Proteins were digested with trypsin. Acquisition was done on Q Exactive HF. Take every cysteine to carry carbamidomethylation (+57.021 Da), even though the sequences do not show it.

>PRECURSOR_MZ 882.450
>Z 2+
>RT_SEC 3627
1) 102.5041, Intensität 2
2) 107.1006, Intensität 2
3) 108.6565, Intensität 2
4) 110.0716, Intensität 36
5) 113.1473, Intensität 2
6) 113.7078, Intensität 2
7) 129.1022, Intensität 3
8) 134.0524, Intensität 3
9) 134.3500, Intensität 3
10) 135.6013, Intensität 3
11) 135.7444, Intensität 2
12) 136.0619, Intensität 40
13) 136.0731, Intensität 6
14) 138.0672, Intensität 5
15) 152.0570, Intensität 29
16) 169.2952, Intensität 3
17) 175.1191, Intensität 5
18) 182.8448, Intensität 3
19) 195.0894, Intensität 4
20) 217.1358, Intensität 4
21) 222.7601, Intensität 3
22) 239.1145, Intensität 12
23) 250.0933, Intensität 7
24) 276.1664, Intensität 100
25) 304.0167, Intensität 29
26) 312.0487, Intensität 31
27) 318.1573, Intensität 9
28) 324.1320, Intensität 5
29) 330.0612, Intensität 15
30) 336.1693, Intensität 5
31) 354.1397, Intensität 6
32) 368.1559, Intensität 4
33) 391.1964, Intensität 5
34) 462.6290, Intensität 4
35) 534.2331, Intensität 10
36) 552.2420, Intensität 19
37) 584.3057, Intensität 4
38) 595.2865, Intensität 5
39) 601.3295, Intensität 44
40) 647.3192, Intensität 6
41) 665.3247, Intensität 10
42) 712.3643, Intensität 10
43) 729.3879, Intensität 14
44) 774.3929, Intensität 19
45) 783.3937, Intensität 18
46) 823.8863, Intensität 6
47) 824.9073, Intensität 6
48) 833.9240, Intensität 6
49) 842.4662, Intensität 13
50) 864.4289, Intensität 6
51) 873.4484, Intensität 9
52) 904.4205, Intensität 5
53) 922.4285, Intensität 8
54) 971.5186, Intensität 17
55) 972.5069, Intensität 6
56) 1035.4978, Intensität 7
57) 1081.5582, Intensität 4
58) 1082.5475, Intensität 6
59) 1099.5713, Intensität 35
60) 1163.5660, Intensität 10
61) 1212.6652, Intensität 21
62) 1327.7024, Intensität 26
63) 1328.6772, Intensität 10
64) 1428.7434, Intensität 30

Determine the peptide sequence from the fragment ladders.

A precursor at m/z 882.450 with charge 2+ means a neutral mass of 1762.885 Da.

We read the y series from the C-terminus, starting from water plus a proton (19.018):
y1 175.1191: +156.1013 = R
y2 276.1664: +101.0473 = T
y3 391.1964: +115.0300 = D
y5 601.3295: +210.1331 = a gap that fits L/I + P (order open)
y6 729.3879: +128.0584 = Q
y7 842.4662: +113.0783 = L/I
y8 971.5186: +129.0524 = E
y9 1099.5713: +128.0527 = Q
y10 1212.6652: +113.0939 = L/I
y11 1327.7024: +115.0372 = D
y12 1428.7434: +101.0410 = T
From the last y ion to the whole peptide (MH+): 335.15 = a gap of unknown composition

b fragments, read from the N-terminus, starting with one proton (1.007):
b? 336.1693: +335.1620 = a gap of unknown composition
b? 552.2420: +216.0727 = a gap that fits D + T, or E + S (order open)
b? 665.3247: +113.0827 = L/I
b? 922.4285: +257.1038 = a gap that fits A + W, or E + Q (order open)
b? 1035.4978: +113.0693 = L/I
b? 1163.5660: +128.0682 = Q

These steps get as far as <335.1620>TDLQELQ<210.1331>DTR, leaving the gaps open. Leu and Ile weigh the same, so both are written L.

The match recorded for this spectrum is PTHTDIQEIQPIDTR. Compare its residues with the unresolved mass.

PTH accounts for the 335.1620 gap (calc. 335.159).
PI accounts for the 210.1331 gap (calc. 210.137).
The peptide's calculated mass is 1762.885 Da.

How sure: 0.99
Explained peaks: 175.1191 y(1), 276.1664 y(2), 391.1964 y(3), 601.3295 y(5), 729.3879 y(6), 842.4662 y(7), 971.5186 y(8), 1099.5713 y(9), 1212.6652 y(10), 1327.7024 y(11), 1428.7434 y(12), 783.3937 y(13)(2+), 833.9240 y(14)(2+), 336.1693 b(3), 552.2420 b(5), 665.3247 b(6), 922.4285 b(8), 1035.4978 b(9), 1163.5660 b(10), 584.3057 y(5)-NH3, 712.3643 y(6)-NH3, 1081.5582 y(9)-H2O, 1082.5475 y(9)-NH3, 774.3929 y(13)-H2O(2+), 824.9073 y(14)-H2O(2+), 318.1573 b(3)-H2O, 534.2331 b(5)-H2O, 647.3192 b(6)-H2O, 904.4205 b(8)-H2O, 873.4484 parent-H2O(2+), 239.1145 internal TH, 354.1397 internal HTD, 110.0716 H immonium